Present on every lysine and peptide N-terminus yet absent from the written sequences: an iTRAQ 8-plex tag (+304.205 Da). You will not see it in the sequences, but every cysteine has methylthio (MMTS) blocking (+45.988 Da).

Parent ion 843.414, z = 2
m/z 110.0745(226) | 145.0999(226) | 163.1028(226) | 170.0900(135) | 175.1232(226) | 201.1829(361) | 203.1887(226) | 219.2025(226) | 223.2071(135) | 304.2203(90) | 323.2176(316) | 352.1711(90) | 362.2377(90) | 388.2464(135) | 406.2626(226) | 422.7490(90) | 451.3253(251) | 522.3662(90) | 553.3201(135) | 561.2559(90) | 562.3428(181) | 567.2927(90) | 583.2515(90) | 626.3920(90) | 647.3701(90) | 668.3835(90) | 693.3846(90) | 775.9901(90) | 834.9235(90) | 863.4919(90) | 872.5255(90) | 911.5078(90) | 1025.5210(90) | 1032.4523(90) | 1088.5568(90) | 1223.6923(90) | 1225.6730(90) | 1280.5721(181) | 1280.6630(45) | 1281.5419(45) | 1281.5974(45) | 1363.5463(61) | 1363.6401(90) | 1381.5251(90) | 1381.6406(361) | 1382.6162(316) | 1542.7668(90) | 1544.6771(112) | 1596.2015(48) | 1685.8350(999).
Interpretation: TFTAWCNSHLR (0.90)
Theoretical neutral mass: 1684.8121 Da; Matched intensity: 22%; Cleavages seen: 3 of 10; Precursor neutral mass: 1684.813 Da; Residues the ladder does not order: F2-T3, A4-W5, C6-R11
Fragment assignments: b1 = 406.2626 | a3 = 626.3920 | b5 = 911.5078 | y8 = 1032.4523 | y10 = 1280.5721 | precursor = 1685.8350

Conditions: The sample is from Homo sapiens. Conditions of this sample: strain: Calu-3; material: cells. The digest was prepared with trypsin. What were the spectra measured on? TripleTOF 5600.